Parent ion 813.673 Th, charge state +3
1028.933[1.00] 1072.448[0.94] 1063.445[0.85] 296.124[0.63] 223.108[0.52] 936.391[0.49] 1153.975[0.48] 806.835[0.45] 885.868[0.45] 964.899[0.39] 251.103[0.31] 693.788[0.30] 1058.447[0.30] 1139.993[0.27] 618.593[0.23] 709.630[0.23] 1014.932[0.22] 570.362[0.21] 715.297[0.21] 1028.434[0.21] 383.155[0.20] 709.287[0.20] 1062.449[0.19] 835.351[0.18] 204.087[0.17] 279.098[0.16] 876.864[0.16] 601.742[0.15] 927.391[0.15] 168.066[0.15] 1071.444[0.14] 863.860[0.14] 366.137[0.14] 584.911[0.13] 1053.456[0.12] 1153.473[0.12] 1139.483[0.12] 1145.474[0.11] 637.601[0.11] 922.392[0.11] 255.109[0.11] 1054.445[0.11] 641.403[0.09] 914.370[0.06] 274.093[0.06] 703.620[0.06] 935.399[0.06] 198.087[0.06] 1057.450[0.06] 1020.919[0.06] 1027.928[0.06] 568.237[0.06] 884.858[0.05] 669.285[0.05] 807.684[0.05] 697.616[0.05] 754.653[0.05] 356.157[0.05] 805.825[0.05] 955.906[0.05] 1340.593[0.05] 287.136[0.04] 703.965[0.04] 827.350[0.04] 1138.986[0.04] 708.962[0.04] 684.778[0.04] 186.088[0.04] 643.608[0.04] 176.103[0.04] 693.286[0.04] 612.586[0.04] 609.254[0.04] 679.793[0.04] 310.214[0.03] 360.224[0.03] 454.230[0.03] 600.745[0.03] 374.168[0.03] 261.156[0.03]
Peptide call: C[Carbamidomethyl]DNC[Carbamidomethyl]RRPGGEPSPEGTTGQSYN - 99%
Modified residues: carbamidomethylation on C1 and carbamidomethylation on C4
Explained intensity: 64%
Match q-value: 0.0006
Neutral mass: 2437.997 Da
Specificity: one end was not made by the enzyme
Stretches of unproven order: D2-E10, P11-S12, P13-E14
What each peak is: b19++ = 1028.933, b20++ = 1072.448, b20-H2O++ = 1063.445, y2 = 296.124, int. SY-CO = 223.108, b17++ = 936.391, b21++ = 1153.975, b14++ = 806.835, b16++ = 885.868, b18++ = 964.899, int. SY = 251.103, b12++ = 693.788, y21++ = 1139.993, y3 = 383.155, b15++ = 835.351, y2-NH3 = 279.098, b16-H2O++ = 876.864, b10++ = 601.742, b17-H2O++ = 927.391, y10 = 1053.456, b21-NH3++ = 1145.474, y5 = 568.237, y6 = 669.285, b18-H2O++ = 955.906, int. TGQ = 287.136, y8 = 827.350, b12-H2O++ = 684.778, int. GQ = 186.088, int. TGQS = 374.168

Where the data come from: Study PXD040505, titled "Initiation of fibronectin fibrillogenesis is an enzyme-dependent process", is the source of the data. Source organism: Homo sapiens. Proteins were cut into peptides with trypsin. These are HCD spectra.